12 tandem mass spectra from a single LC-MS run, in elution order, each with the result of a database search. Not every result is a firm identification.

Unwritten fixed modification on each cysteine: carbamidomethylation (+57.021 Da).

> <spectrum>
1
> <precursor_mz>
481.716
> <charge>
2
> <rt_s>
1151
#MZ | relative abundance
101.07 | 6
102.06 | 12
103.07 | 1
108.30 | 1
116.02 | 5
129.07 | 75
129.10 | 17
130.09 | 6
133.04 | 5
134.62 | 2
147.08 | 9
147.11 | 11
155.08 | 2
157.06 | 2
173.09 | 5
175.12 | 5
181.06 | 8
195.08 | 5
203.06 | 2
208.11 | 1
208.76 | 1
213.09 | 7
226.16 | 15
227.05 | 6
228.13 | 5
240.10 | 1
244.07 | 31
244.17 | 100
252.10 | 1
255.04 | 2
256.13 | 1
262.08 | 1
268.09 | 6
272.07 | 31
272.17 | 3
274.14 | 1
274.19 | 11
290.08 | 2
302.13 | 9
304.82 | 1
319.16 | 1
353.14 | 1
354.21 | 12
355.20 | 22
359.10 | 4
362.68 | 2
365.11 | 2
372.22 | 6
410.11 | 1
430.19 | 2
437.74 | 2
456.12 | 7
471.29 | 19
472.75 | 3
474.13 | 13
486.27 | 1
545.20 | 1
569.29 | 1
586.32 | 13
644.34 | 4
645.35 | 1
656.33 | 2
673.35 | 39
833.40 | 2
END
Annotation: 147.11 -> y1, 244.17 -> y2, 372.22 -> y3, 471.29 -> y4, 586.32 -> y5, 673.35 -> y6, 290.08 -> b2, 129.10 -> y1-H2O, 130.09 -> y1-NH3, 226.16 -> y2-H2O, 354.21 -> y3-H2O, 355.20 -> y3-NH3, 569.29 -> y5-NH3, 656.33 -> y6-NH3, 272.07 -> b2-H2O, 359.10 -> b3-H2O, 474.13 -> b4-H2O, 102.06 -> a1, 262.08 -> a2, 203.06 -> int SD, 228.13 -> int VQ, 302.13 -> int SDV, 430.19 -> int SDVQ, 101.07 -> Q immonium, 133.04 -> C(cam) immonium
Matches:
1. ECSDVQPK (high)

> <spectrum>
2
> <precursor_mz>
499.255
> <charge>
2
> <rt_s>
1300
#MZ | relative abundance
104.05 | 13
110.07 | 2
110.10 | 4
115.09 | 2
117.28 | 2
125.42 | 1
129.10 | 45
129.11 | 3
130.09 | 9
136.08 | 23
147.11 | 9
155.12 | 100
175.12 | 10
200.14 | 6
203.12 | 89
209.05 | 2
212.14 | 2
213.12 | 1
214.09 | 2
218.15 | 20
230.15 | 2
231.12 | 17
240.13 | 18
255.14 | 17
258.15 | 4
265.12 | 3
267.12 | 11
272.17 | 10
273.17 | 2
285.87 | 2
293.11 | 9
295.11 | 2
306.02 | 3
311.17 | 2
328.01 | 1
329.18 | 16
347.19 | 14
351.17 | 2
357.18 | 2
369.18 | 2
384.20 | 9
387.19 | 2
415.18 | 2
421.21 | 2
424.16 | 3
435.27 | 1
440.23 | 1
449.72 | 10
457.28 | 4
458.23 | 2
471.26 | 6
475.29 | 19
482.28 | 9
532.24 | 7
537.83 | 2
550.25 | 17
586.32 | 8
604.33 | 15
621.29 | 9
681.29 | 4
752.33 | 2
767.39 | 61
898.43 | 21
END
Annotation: 147.11 -> y1, 218.15 -> y2, 347.19 -> y3, 475.29 -> y4, 604.33 -> y5, 767.39 -> y6, 384.20 -> y6^2, 898.43 -> y7, 449.72 -> y7^2, 231.12 -> b2, 129.10 -> y1-H2O, 130.09 -> y1-NH3, 200.14 -> y2-H2O, 329.18 -> y3-H2O, 457.28 -> y4-H2O, 586.32 -> y5-H2O, 203.12 -> a2, 230.15 -> int EK-CO, 240.13 -> int EK-H2O, 258.15 -> int EK, 265.12 -> int YE-CO, 267.12 -> int MY-CO, 293.11 -> int YE, 295.11 -> int MY, 369.18 -> int EKE-H2O, 387.19 -> int EKE, 421.21 -> int YEK, 424.16 -> int MYE, 458.23 -> int EKEA, 550.25 -> int YEKE, 104.05 -> M immonium, 136.08 -> Y immonium
Matches:
1. VMYEKEAK (high)

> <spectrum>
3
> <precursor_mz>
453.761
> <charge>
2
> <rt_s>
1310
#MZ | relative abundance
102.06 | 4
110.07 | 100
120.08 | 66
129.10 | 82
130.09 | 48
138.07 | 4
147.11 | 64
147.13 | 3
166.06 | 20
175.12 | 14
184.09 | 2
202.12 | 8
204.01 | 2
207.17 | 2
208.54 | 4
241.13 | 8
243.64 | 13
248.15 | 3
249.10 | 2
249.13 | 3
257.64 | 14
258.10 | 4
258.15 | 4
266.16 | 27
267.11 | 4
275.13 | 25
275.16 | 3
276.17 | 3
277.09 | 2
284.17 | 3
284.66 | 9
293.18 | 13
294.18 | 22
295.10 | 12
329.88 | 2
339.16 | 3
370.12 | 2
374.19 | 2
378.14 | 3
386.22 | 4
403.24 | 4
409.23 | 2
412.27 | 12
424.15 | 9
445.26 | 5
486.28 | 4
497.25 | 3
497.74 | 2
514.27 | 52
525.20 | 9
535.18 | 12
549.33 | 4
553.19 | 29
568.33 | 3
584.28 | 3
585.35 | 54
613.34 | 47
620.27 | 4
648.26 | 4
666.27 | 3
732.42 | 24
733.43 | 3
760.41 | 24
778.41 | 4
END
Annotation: 147.11 -> y1, 294.18 -> y2, 403.24 -> y6^2, 258.15 -> b2, 386.22 -> b3, 514.27 -> b4, 257.64 -> b4^2, 613.34 -> b5, 760.41 -> b6, 129.10 -> y1-H2O, 130.09 -> y1-NH3, 276.17 -> y2-H2O, 241.13 -> b2-NH3, 497.25 -> b4-NH3, 249.13 -> b4-NH3^2, 486.28 -> a4, 585.35 -> a5, 732.42 -> a6, 120.08 -> F immonium
Matches:
1. TRQQVFK (high)

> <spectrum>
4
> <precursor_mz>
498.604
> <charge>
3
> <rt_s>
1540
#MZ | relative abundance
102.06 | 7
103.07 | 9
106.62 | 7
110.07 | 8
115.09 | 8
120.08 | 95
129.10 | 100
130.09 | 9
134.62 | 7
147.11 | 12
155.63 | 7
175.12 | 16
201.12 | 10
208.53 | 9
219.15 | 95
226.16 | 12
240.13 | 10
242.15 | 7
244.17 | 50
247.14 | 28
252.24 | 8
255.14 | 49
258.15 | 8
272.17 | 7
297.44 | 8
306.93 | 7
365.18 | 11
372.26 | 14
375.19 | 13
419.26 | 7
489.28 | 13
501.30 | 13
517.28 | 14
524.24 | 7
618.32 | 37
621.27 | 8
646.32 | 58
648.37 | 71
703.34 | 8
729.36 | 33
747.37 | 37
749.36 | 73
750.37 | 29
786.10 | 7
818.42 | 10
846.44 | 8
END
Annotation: 147.11 -> y1, 244.17 -> y2, 372.26 -> y3, 501.30 -> y4, 648.37 -> y5, 489.28 -> y8^2, 517.28 -> b5, 646.32 -> b6, 747.37 -> b7, 846.44 -> b8, 129.10 -> y1-H2O, 130.09 -> y1-NH3, 226.16 -> y2-H2O, 242.15 -> y4-H2O^2, 729.36 -> b7-H2O, 365.18 -> b7-H2O^2, 618.32 -> a6, 201.12 -> int TV, 219.15 -> int VF-CO, 247.14 -> int VF, 102.06 -> E immonium, 120.08 -> F immonium
Matches:
1. TRTGTETVFEKPK (high)

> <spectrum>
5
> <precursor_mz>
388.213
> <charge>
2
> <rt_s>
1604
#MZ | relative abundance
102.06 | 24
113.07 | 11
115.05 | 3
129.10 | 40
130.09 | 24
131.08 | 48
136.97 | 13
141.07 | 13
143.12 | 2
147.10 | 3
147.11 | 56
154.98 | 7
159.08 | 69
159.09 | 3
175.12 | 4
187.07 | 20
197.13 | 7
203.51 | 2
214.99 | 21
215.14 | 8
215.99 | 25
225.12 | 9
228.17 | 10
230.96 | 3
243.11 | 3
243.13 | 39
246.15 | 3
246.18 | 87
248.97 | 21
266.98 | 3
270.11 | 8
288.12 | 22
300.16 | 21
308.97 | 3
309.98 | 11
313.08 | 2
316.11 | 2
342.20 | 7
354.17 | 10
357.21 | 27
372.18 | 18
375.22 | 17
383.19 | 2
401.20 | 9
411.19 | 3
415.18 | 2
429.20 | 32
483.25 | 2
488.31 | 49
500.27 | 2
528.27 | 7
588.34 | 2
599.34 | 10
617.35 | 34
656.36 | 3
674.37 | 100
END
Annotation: 147.11 -> y1, 246.18 -> y2, 375.22 -> y3, 488.31 -> y4, 617.35 -> y5, 674.37 -> y6, 159.08 -> b2, 288.12 -> b3, 401.20 -> b4, 129.10 -> y1-H2O, 130.09 -> y1-NH3, 228.17 -> y2-H2O, 357.21 -> y3-H2O, 599.34 -> y5-H2O, 656.36 -> y6-H2O, 141.07 -> b2-H2O, 270.11 -> b3-H2O, 383.19 -> b4-H2O, 131.08 -> a2, 187.07 -> int GE, 215.14 -> int EL-CO, 225.12 -> int EL-H2O, 243.13 -> int EL, 300.16 -> int GEL, 342.20 -> int LEV, 354.17 -> int ELE-H2O, 372.18 -> int ELE, 429.20 -> int GELE, 102.06 -> E immonium
Matches:
1. TGELEVK (high)

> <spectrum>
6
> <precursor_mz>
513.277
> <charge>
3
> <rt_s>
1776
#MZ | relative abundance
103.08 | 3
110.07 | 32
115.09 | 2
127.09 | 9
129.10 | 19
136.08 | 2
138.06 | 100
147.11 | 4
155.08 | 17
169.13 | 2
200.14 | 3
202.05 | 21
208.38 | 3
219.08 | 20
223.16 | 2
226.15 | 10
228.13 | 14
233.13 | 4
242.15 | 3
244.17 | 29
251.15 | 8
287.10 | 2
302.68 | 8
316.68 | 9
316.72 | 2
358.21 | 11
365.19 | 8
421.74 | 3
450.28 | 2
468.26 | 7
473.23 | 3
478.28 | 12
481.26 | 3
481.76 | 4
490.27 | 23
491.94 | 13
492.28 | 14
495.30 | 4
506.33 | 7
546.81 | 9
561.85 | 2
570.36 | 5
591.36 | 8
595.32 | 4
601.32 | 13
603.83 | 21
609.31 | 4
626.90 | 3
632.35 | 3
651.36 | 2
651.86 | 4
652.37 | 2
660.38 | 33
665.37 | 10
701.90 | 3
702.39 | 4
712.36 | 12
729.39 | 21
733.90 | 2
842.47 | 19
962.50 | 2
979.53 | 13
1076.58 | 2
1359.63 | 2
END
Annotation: 147.11 -> y1, 244.17 -> y2, 358.21 -> y3, 473.23 -> y4, 601.32 -> y5, 729.39 -> y6, 365.19 -> y6^2, 842.47 -> y7, 421.74 -> y7^2, 979.53 -> y8, 490.27 -> y8^2, 546.81 -> y9^2, 603.83 -> y10^2, 660.38 -> y11^2, 733.90 -> y12^2, 219.08 -> b2, 129.10 -> y1-H2O, 226.15 -> y2-H2O, 712.36 -> y6-NH3, 962.50 -> y8-NH3, 481.26 -> y8-H2O^2, 595.32 -> y10-NH3^2, 651.36 -> y11-H2O^2, 651.86 -> y11-NH3^2, 701.90 -> y12-CH4SO^2, 155.08 -> b2-CH4SO, 632.35 -> b6-CH4SO, 491.94 -> prec-CH4SO^3, 200.14 -> int IN-CO, 223.16 -> int LH-CO, 228.13 -> int IN, 251.15 -> int LH, 478.28 -> int INLH, 110.07 -> H immonium, 481.76 -> y8-H2O^2 isotope, 492.28 -> prec-CH4SO^3 isotope, 702.39 -> y12-CH4SO^2 isotope
Matches:
1. AM[+15.9949]INLHIQKDNPK (high)

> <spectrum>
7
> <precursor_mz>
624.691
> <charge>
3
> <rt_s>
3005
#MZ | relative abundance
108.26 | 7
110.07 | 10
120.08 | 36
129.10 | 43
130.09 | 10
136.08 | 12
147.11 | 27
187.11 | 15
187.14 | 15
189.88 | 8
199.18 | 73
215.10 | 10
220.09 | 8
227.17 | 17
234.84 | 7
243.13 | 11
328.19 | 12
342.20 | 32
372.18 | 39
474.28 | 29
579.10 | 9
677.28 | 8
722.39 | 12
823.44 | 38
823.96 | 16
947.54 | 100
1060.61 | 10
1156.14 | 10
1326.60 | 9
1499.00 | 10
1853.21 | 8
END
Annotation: 147.11 -> y1, 722.39 -> y6, 947.54 -> y8, 474.28 -> y8^2, 1060.61 -> y9, 823.44 -> y14^2, 227.17 -> b2, 342.20 -> b3, 129.10 -> y1-H2O, 130.09 -> y1-NH3, 199.18 -> a2, 187.11 -> int DV-CO, 215.10 -> int DV, 243.13 -> int LE, 328.19 -> int LDV, 372.18 -> int LEE, 136.08 -> Y immonium
Matches:
1. ILDVLEEIPKNAAYRK (fairly high)

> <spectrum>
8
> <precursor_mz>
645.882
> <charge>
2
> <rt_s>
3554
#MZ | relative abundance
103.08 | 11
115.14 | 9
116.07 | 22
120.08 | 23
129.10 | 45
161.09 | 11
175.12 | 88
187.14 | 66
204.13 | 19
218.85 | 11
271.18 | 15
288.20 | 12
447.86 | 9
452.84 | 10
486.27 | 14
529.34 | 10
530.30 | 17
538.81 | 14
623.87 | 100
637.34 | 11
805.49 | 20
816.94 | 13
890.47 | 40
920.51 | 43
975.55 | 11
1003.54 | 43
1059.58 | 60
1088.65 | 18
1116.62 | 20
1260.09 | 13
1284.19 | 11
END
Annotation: 175.12 -> y1, 288.20 -> y2, 529.34 -> y4, 805.49 -> y6, 920.51 -> y7, 538.81 -> y8^2, 486.27 -> b4, 890.47 -> b7, 1003.54 -> b8, 1116.62 -> b9, 271.18 -> y2-NH3, 1059.58 -> y8-NH3, 530.30 -> y8-NH3^2, 187.14 -> a2, 975.55 -> a8, 1088.65 -> a9
Matches:
1. TLRDYLQLLR (high)

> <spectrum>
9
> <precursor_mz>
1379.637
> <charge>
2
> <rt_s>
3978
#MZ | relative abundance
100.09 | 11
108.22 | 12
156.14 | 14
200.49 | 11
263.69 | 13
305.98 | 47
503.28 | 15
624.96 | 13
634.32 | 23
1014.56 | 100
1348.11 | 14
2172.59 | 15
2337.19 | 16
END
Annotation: 503.28 -> y4, 634.32 -> y5, 1014.56 -> y9
Matches:
1. [+42.0106]-M[+15.9949]EGGFGSDFGGSGSGKLDPGLIMEQVK (low)

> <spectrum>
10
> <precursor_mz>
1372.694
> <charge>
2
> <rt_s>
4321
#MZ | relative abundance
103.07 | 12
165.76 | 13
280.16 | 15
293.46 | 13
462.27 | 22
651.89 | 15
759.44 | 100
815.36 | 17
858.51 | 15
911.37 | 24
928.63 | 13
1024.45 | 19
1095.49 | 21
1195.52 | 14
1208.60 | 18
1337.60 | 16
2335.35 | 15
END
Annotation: 462.27 -> y4, 759.44 -> y7, 858.51 -> y8, 911.37 -> b8, 1024.45 -> b9, 1095.49 -> b10, 1208.60 -> b11, 1337.60 -> b12, 815.36 -> b14^2
Matches:
1. VDIDDHTDLAIEYEVSAVPTVLAMK (fairly high)

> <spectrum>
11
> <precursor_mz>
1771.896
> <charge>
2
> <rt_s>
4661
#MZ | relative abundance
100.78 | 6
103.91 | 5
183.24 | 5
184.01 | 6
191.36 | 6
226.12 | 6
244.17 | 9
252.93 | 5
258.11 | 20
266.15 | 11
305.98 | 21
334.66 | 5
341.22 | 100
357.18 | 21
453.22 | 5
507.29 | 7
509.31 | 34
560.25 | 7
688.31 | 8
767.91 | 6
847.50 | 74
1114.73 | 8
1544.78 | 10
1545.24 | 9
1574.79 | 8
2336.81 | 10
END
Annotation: 244.17 -> y2, 341.22 -> y3, 509.31 -> y5, 847.50 -> y8, 258.11 -> b3, 357.18 -> b4, 226.12 -> int PQ, 507.29 -> int PQLPA, 560.25 -> int PPAMY, 688.31 -> int PPAMYQ
Matches:
1. AGEVVPPAMYQFSQYVCQQTGLQIPQLPAPPK (low)

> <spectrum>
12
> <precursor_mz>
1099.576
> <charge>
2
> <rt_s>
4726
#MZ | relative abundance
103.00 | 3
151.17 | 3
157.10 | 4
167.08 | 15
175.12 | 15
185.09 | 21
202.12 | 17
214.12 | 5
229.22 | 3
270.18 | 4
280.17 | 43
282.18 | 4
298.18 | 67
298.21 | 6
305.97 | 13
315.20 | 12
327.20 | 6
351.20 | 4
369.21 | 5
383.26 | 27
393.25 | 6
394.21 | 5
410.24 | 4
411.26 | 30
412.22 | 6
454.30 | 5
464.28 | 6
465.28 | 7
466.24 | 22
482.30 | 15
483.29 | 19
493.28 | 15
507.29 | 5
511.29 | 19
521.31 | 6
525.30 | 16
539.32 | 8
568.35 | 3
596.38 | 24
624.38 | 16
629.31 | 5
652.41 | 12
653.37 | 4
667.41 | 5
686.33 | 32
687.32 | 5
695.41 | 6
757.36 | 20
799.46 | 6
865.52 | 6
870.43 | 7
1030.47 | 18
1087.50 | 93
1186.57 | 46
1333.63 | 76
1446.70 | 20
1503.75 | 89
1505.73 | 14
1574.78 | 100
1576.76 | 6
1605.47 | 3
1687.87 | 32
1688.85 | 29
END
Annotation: 175.12 -> y1, 466.24 -> y4, 629.31 -> y5, 686.33 -> y6, 757.36 -> y7, 870.43 -> y8, 1030.47 -> y9, 1087.50 -> y10, 1186.57 -> y11, 1333.63 -> y12, 1446.70 -> y13, 1503.75 -> y14, 1574.78 -> y15, 1687.87 -> y16, 214.12 -> b3, 511.29 -> b6, 624.38 -> b7, 695.41 -> b8, 865.52 -> b10, 493.28 -> b6-H2O, 483.29 -> a6, 596.38 -> a7, 667.41 -> a8, 157.10 -> int GV, 167.08 -> int PS-H2O, 185.09 -> int PS, 280.17 -> int PSL-H2O, 298.18 -> int PSL, 298.21 -> int LIA, 411.26 -> int PSLI, 482.30 -> int PSLIA, 539.32 -> int PSLIAG
Matches:
1. GGVPSLIAGLFVGCLAGYGAYR (high)

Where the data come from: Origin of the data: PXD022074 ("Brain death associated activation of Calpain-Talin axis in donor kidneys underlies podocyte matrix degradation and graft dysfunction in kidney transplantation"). Taxonomy: Homo sapiens. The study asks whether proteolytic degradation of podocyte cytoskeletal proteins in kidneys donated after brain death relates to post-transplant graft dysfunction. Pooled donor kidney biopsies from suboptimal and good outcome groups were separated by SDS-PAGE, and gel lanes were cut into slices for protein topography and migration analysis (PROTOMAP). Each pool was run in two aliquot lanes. Sample details: run type: fraction series; material: kidney cortex biopsy, pooled; fraction: gel slice 23. Digestion of the proteins employed trypsin. Mass spectrometer used: Q Exactive HF.